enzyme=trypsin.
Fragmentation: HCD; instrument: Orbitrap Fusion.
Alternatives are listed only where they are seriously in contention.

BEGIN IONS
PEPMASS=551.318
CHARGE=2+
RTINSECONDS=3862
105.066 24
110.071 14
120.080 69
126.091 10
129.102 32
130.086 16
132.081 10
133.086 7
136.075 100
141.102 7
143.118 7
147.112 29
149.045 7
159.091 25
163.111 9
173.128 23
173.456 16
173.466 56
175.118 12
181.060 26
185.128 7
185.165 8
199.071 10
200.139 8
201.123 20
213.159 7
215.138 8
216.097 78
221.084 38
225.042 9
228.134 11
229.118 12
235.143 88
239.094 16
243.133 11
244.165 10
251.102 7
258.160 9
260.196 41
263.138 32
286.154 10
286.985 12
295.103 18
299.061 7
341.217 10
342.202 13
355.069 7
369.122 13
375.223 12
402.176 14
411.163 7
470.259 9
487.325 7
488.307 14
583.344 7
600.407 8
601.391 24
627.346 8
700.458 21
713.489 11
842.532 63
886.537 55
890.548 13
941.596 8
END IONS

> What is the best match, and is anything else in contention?
#1 SQWVILDLK [confident]

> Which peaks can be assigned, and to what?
{"129.102": "y1-H2O", "130.086": "y1-NH3", "147.112": "y1", "159.091": "W immonium", "199.071": "b2-NH3", "216.097": "b2", "260.196": "y2", "342.202": "ILD internal", "375.223": "y3", "402.176": "b3", "488.307": "y4", "601.391": "y5", "700.458": "y6", "886.537": "y7"}

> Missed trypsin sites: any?
Zero.

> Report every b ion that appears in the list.
b2 and b3.

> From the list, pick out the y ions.
y1, y2, y3, y4, y5, y6 and y7.

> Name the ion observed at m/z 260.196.
Peak m/z 260.196 -> y2: the last 2 residues (LK), charge 1+.